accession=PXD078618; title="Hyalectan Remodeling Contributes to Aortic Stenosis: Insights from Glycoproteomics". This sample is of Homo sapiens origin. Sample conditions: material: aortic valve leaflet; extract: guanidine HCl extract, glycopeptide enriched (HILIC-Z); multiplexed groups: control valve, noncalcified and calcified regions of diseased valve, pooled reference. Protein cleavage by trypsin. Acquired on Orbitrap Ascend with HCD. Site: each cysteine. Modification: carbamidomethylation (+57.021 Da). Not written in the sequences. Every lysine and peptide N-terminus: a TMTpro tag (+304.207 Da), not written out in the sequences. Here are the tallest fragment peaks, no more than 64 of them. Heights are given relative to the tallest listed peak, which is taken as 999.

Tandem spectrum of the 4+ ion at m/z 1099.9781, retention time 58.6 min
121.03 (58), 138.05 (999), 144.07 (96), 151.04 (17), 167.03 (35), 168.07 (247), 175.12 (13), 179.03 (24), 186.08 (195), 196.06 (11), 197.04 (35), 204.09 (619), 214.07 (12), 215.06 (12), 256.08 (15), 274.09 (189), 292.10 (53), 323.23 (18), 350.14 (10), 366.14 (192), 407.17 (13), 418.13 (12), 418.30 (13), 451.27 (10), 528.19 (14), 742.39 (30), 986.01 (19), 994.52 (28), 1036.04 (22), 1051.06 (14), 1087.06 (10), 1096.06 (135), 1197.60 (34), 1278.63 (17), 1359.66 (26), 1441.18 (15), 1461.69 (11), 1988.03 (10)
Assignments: [(175.12, "y1"), (451.27, "y3"), (742.39, "y5"), (418.30, "b1"), (138.05, "HexNAc fragment"), (144.07, "HexNAc fragment"), (168.07, "HexNAc-2H2O"), (186.08, "HexNAc-H2O"), (204.09, "HexNAc"), (274.09, "NeuAc-H2O"), (292.10, "NeuAc"), (366.14, "HexHexNAc"), (528.19, "Hex2HexNAc"), (994.52, "Y0²⁺"), (1096.06, "Y1²⁺"), (1197.60, "Y2²⁺"), (1278.63, "Y3²⁺"), (1359.66, "Y4²⁺"), (1988.03, "Y0")]
Peptide: LAN(HexNAc5Hex5NeuAc2)LTQGEDQYYLR as its M+1 isotope (confidence 90%)
PTMs: an N-glycan of composition HexNAc5Hex5NeuAc2 on N3 | Matched intensity: 89% | Bonds covered: 4 of 13 | From protein: Clusterin (CLU, P10909)